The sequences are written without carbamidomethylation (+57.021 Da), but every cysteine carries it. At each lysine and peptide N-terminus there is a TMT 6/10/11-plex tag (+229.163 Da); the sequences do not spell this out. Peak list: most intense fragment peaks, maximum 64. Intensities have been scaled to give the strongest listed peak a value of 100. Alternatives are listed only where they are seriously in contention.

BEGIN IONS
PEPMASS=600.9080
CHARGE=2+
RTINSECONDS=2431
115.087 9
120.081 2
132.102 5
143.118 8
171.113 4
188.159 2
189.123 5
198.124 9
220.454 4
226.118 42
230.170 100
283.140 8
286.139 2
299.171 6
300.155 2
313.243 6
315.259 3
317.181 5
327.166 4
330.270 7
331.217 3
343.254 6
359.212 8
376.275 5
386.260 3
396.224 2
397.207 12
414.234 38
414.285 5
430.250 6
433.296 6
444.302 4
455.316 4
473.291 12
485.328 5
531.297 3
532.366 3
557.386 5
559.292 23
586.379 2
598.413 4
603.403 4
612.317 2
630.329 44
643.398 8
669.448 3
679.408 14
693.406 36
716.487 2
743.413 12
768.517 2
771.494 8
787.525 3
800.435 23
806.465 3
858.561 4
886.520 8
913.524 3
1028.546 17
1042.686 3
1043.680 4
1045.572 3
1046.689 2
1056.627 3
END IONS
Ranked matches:
#1 LAALAVGK (0.90)
PTMs: only the fixed ones; Calculated mass: 1199.8007 Da; Bonds covered: 7 of 7; Source protein: Alpha/beta fold hydrolase (E8L03_03985, A0ABX6NC12); Protein positions: 242-249; Organism: Oceanidesulfovibrio marinus; Neutral mass: 1199.801 Da; Residues whose order the peaks leave open: none
Annotated peaks: {"cleaved tag": 230.170, "a1": 315.259, "b1": 343.254, "y1": 376.275, "y2": 433.296, "b3": 485.328, "y3": 532.366, "y4-NH3": 586.379, "b4": 598.413, "y4": 603.403, "b5": 669.448, "y5": 716.487, "b6": 768.517, "y6": 787.525, "y7": 858.561}

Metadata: Sample species: Oceanidesulfovibrio marinus. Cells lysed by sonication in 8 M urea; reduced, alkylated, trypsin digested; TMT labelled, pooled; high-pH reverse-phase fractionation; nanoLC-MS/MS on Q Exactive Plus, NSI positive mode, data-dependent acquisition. Sample conditions: run type: fraction series; strain: CS1; material: cells. Proteins were subjected to digestion with trypsin. The peptide ions were fragmented by HCD; the mass spectrometer was Q Exactive Plus.